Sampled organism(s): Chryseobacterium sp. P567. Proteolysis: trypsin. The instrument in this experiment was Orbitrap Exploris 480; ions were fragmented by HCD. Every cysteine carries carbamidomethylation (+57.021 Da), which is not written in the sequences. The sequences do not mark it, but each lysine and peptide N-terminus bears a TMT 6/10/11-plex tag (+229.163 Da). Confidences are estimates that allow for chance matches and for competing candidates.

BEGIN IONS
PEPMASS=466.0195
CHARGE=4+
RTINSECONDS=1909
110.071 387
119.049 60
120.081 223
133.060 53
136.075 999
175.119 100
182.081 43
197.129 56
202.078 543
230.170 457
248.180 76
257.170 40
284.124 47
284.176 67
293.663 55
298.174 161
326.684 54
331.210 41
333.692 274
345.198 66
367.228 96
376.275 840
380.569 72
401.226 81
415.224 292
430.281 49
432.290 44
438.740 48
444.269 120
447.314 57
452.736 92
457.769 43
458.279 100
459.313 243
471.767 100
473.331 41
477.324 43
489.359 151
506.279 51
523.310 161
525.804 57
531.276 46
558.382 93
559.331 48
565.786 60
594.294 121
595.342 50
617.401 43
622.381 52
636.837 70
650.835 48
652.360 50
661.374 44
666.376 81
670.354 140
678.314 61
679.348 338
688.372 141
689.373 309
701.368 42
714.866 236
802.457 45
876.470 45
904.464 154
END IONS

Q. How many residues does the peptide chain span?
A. Number of residues: 12.

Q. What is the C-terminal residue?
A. That is lysine (K).

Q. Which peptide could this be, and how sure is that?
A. DLHAYLSTNQLK
Confidence in the match: 99%

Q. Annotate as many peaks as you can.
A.
- imm(Y), 136.075
- y1, 376.275
- cleaved tag, 230.170
- imm(H), 110.071
- b5(2+), 415.224
- b4(2+), 333.692
- b3(2+), 298.174
- y2, 489.359
- b6(2+), 471.767
- b2, 458.279
- b4, 666.376
- b1, 345.198
- b7-18(2+), 506.279
- b3, 595.342
- a2, 430.281